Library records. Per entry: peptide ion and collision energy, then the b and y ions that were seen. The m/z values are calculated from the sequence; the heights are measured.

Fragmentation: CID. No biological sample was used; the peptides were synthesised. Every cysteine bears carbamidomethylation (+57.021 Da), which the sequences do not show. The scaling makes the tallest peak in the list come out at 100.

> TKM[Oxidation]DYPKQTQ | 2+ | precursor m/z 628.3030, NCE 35
230.150, 14.0 <b2>
248.124, 3.5 <y2>
376.183, 7.0 <y3>
377.185, 5.3 <b3>
492.212, 49.1 <b4>
504.278, 14.0 <y4>
513.732, 3.5 <y8++>
555.268, 80.7 <b9++>
577.779, 8.8 <y9++>
601.330, 100.0 <y5>
655.276, 52.6 <b5>
752.328, 1.8 <b6>
764.394, 56.2 <y6>
879.421, 22.8 <y7>
880.423, 17.5 <b7>
1008.482, 12.3 <b8>
1026.456, 31.6 <y8>
1109.530, 24.6 <b9>

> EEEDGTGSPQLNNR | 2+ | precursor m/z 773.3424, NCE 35
289.162, 4.0 <y2>
388.135, 1.0 <b3>
403.205, 12.0 <y3>
503.162, 2.0 <b4>
516.289, 12.0 <y4>
522.265, 2.0 <y10++>
560.183, 2.0 <b5>
579.779, 2.0 <y11++>
644.347, 11.0 <y5>
661.231, 7.0 <b6>
708.821, 5.0 <y13++>
718.253, 3.0 <b7>
741.400, 100.0 <y6>
805.285, 12.0 <b8>
828.432, 14.0 <y7>
885.454, 33.0 <y8>
986.501, 5.0 <y9>
1030.396, 3.0 <b10>
1043.523, 11.0 <y10>
1143.480, 4.0 <b11>
1158.550, 6.0 <y11>
1257.523, 3.0 <b12>
1287.592, 2.0 <y12>
1371.566, 2.0 <b13>

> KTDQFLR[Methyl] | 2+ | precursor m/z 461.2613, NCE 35
189.135, 10.0 <y1>
230.150, 5.0 <b2>
302.219, 3.0 <y2>
345.177, 18.0 <b3>
397.214, 1.0 <y6++>
449.287, 10.0 <y3>
577.346, 37.0 <y4>
620.304, 1.0 <b5>
692.373, 44.0 <y5>
733.388, 8.0 <b6>
793.420, 100.0 <y6>

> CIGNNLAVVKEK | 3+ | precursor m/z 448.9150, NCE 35
147.113, 3.0 <y1>
252.163, 2.0 <y4++>
274.122, 9.0 <b2>
276.155, 3.0 <y2>
301.697, 9.0 <y5++>
331.143, 2.0 <b3>
393.758, 4.0 <y7++>
404.250, 6.0 <y3>
503.319, 19.0 <y4>
507.801, 6.0 <y9++>
535.295, 6.0 <b10++>
536.311, 100.0 <y10++>
559.229, 41.0 <b5>
592.854, 9.0 <y11++>
599.816, 4.0 <b11++>
602.387, 34.0 <y5>
672.313, 7.0 <b6>
673.424, 36.0 <y6>
743.350, 5.0 <b7>